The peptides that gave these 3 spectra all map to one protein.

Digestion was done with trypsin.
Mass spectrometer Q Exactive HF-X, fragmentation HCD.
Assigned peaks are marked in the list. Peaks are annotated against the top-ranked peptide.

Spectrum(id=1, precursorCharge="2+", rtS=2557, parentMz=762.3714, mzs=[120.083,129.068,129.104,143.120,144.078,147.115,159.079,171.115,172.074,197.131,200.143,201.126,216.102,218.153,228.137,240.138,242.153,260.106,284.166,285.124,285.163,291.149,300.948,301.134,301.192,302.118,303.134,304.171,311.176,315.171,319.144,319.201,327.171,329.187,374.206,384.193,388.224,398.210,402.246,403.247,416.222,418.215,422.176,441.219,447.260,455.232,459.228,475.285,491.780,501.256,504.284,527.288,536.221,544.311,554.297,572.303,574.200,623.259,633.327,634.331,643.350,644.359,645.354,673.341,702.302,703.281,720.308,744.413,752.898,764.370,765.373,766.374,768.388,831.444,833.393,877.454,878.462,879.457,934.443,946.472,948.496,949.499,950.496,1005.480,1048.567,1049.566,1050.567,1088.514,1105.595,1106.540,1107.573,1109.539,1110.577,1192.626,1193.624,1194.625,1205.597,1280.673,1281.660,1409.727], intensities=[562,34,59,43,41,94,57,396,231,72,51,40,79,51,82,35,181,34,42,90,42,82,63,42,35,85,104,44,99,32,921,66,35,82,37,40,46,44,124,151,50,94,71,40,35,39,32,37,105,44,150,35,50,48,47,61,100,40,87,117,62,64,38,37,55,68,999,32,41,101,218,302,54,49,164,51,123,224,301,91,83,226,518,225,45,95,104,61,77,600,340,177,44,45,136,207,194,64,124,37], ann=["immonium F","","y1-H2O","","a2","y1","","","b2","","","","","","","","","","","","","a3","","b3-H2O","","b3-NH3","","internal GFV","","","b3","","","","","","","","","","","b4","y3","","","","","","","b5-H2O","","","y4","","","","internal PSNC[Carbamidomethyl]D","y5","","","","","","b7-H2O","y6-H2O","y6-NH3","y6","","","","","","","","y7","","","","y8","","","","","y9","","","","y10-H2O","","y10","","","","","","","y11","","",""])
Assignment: NGFVTATLPSNC[Carbamidomethyl]DK, 99%

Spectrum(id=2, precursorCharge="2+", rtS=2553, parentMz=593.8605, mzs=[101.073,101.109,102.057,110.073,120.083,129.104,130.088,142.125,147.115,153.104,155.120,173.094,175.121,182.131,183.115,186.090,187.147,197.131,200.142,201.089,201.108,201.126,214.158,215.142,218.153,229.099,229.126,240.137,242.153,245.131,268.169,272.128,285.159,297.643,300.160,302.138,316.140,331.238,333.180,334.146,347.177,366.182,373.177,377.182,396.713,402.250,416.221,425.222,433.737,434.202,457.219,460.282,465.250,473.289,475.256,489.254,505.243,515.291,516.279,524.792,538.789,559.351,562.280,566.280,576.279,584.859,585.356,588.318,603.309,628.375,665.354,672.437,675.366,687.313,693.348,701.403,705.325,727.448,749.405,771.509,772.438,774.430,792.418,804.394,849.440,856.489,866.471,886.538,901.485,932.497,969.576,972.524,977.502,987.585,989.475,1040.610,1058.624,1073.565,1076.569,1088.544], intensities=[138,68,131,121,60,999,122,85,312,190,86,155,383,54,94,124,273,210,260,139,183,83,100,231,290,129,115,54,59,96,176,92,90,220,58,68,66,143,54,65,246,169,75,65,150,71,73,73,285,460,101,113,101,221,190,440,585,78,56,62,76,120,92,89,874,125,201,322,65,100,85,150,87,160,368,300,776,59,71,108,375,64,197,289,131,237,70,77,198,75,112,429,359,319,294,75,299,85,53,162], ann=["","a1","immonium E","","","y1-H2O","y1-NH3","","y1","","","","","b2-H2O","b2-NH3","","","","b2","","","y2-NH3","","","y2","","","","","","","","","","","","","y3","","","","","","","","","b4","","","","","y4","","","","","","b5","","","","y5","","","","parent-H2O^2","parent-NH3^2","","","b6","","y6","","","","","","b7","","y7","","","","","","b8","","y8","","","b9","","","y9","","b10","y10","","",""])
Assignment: KATDVIVEIAK, 90%
Likely interfering peptide: LTAEAIDAGGIR [z=2] - y1 175.121, b2 215.142, y4 402.250, y5 473.289, y6 588.318, y7 701.403, y8 772.438, y9 901.485, y10 972.524

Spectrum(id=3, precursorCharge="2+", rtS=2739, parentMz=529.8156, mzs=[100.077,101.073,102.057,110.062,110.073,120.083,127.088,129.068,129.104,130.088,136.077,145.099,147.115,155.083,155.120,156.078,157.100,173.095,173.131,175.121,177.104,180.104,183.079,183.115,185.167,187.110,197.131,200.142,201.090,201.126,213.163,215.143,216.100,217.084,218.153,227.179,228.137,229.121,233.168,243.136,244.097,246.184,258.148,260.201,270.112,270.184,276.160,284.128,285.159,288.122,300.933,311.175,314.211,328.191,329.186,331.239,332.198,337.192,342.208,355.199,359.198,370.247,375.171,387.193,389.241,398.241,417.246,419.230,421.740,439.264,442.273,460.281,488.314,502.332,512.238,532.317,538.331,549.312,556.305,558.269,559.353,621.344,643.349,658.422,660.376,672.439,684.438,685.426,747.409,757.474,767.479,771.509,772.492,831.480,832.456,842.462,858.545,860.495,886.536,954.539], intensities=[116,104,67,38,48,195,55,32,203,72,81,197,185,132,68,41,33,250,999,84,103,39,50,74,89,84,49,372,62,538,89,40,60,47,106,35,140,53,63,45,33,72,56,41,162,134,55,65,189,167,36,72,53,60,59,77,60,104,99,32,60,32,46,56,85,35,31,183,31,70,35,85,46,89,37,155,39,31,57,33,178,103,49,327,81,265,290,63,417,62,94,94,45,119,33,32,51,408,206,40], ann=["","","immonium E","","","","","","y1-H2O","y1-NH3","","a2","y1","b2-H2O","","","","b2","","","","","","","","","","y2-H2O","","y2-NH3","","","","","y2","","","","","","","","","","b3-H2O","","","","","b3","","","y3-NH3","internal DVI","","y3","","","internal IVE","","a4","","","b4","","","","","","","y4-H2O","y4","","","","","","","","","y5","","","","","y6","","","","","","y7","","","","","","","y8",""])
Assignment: ATDVIVEIAK, 99%
Likely interfering peptide: SILSQISNAK [z=2] - y3 332.198, y4 419.230, y5 532.317, y6 660.376, y7 747.409, y8 860.495

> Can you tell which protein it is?
Peptidase T (pepT, A0AAW9K0S3, Carnobacterium maltaromaticum).

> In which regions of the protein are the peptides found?
NGFVTATLPSNCDK (57-70), KATDVIVEIAK (394-404), ATDVIVEIAK (395-404).

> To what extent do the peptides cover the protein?
The protein has 409 residues and they cover 25 of them (6%).